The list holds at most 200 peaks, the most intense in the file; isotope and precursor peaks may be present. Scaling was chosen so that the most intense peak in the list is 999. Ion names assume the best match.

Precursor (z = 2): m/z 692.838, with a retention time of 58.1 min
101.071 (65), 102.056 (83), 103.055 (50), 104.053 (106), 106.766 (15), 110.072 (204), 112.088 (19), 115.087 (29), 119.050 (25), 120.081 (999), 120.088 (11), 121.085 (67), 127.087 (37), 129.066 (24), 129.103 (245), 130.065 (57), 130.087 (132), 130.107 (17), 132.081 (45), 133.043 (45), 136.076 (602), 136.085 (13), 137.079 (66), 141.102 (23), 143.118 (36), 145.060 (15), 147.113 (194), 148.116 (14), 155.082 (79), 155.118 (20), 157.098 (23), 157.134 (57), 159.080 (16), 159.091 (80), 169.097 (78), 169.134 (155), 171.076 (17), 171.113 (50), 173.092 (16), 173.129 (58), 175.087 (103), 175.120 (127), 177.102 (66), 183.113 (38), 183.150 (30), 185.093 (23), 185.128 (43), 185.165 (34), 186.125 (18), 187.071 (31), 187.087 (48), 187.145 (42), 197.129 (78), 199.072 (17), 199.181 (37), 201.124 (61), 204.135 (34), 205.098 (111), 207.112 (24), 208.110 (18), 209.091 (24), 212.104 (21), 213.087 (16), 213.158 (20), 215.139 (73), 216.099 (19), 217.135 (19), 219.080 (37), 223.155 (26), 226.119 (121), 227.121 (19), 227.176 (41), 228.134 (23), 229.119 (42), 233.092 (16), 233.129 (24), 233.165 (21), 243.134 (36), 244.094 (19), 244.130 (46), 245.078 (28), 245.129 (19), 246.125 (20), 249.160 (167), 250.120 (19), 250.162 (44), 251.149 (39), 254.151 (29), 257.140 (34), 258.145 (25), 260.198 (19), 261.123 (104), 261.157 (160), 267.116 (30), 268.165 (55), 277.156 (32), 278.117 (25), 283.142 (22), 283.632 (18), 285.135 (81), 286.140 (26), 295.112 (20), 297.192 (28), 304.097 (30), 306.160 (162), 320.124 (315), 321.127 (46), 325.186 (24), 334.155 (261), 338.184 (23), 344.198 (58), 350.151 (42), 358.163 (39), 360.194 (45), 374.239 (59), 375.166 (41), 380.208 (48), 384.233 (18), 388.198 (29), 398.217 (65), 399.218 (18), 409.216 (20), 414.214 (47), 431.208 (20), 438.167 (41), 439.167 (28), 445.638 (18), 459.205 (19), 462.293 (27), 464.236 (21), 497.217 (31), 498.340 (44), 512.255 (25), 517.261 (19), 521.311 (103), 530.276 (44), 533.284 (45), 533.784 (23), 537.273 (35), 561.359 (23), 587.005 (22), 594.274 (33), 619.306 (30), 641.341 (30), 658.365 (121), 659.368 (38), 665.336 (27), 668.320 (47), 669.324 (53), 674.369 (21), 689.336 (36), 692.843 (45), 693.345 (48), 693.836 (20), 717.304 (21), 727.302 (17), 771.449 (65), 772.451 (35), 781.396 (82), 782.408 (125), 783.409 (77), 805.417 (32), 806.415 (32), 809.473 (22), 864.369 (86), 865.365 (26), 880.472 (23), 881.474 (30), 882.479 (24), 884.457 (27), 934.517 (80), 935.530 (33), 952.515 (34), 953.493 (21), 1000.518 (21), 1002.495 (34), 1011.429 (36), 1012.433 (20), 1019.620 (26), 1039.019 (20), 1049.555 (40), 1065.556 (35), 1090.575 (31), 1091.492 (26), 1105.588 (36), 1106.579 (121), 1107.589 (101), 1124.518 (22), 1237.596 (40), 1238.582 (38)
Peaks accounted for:
147.11	y1
261.16	y2
374.24	y3
521.31	y4
658.37	y5
771.45	y6
934.52	y7
1065.56	y8
533.28	y8(2+)
1237.60	y10
619.31	y10(2+)
205.10	b2
320.12	b3
727.30	b6
864.37	b7
1011.43	b8
1124.52	b9
1238.58	b10
129.10	y1-H2O
130.09	y1-NH3
244.13	y2-NH3
641.34	y5-NH3
187.09	b2-H2O
497.22	b8-H2O(2+)
177.10	a2
692.84	precursor(2+)
223.16	internal-LH-CO
228.13	internal-LN
249.16	internal-YL-CO
251.15	internal-LH
257.14	internal-HF-CO
267.12	internal-MY-CO
277.16	internal-YL
285.14	internal-HF
295.11	internal-MY
304.10	internal-GDM
398.22	internal-LHF
414.21	internal-YLH
104.05	immonium M
110.07	immonium H
120.08	immonium F
136.08	immonium Y
121.09	immonium F iso1
130.11	y1-H2O iso1
137.08	immonium Y iso1
148.12	y1 iso1
250.16	internal-YL-CO iso1
286.14	internal-HF iso1
321.13	b3 iso1
399.22	internal-LHF iso1
533.78	y8(2+) iso1
659.37	y5 iso1
693.35	precursor(2+) iso1
772.45	y6 iso1
1012.43	b8 iso1
Best hit: FGDMYLHFLNK
Confidence: good, 90%
PTMs: none | Elemental formula: C66H93N15O16S | Share of listed intensity explained: 49% | Cleavages seen: 10 of 10 | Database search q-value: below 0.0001 | Order not fixed by the main ion series: none

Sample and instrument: The runs appear to be proteomic (1 µg total) injections of what may be sand samples, possibly extracted with acetic acid. They fall into two groups (e1 and e2) with three runs each. The enzyme used for digestion was trypsin. Fragmentation was carried out by HCD.